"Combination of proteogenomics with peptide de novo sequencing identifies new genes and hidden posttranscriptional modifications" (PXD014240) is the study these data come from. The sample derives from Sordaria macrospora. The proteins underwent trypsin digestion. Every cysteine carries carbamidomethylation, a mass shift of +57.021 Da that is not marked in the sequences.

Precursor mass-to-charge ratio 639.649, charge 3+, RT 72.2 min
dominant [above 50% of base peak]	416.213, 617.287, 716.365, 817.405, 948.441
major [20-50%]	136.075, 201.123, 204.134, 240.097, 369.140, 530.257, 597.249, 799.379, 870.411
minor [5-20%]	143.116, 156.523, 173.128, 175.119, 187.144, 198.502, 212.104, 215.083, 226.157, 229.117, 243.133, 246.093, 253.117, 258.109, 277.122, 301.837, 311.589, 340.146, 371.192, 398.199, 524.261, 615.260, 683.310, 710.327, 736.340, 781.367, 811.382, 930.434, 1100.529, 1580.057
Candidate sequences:
* EQELDIAAVMTVSNPDGK (secure, 99%)
Calculated monoisotopic mass: 1915.9197 Da | Matched intensity: 84% | Bonds covered: 11 of 17 | Protein's organism: Sordaria macrospora
Ion assignments:
m/z 817.405: y8
m/z 617.287: y6
m/z 416.213: y4
m/z 716.365: y7
m/z 948.441: y9
m/z 870.411: b8
m/z 369.140: b3-H2O
m/z 201.123: int. TV
m/z 799.379: b7
m/z 240.097: b2-H2O
m/z 597.249: b5-H2O
m/z 204.134: y2
m/z 530.257: y5
m/z 781.367: b7-H2O
m/z 710.327: b6-H2O
m/z 371.192: int. QEL
m/z 229.117: int. LD
m/z 930.434: y9-H2O
m/z 1100.529: b10
m/z 615.260: b5
m/z 524.261: y10 2+
m/z 258.109: b2
m/z 173.128: int. TV-CO
m/z 398.199: y4-H2O
m/z 212.104: int. NP
m/z 243.133: int. EL